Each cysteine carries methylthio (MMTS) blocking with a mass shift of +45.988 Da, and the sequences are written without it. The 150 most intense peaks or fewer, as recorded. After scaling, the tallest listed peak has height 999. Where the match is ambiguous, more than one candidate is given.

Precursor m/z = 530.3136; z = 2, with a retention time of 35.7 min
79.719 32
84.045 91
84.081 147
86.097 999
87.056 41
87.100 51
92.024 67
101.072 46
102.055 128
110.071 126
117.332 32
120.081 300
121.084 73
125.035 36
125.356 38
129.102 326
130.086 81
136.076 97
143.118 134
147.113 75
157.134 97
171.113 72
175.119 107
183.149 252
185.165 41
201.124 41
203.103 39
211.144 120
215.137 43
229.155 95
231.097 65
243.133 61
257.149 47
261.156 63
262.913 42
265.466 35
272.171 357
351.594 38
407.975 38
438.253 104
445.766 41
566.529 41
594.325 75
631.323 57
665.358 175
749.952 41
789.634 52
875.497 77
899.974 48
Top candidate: LAPLAYGINK [high]
Modified residues: none | Formula: C50H82N12O13 | Precursor error: +0.2 ppm | Cleavages seen: 5 of 9 | Protein's organism: Diaphorina citri | Precursor neutral mass: 1058.613 Da | Residues the ladder does not order: L1-A2, P3-L4, Y6-I8
Labelled peaks: 86.097 (immonium L/I) | 129.102 (y1-H2O) | 665.358 (y6) | 84.081 (immonium K-NH3) | 438.253 (y8²⁺) | 136.076 (immonium Y) | 157.134 (a2) | 130.086 (y1-NH3) | 875.497 (y8) | 147.113 (y1) | 594.325 (y5) | 261.156 (y2) | 87.100 (immonium L/I M+1) | 87.056 (immonium N)

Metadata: Species of origin: Diaphorina citri. The study compares protein profiles of blue and non-blue (gray and yellow) color morphs of the Asian citrus psyllid, which differ in flight capacity and in how efficiently they transmit the Huanglongbing-associated bacterium. It also asks how infection with that bacterium changes the abundance of immunity-related proteins in each morph. Whole psyllids cryoground, TCA/acetone precipitation, urea/TEAB resuspension, DTT reduction, MMTS alkylation, trypsin digestion, MCX SPE cleanup; LC-MS/MS on a Q Exactive. The protease here was trypsin. Spectra were acquired on Q Exactive.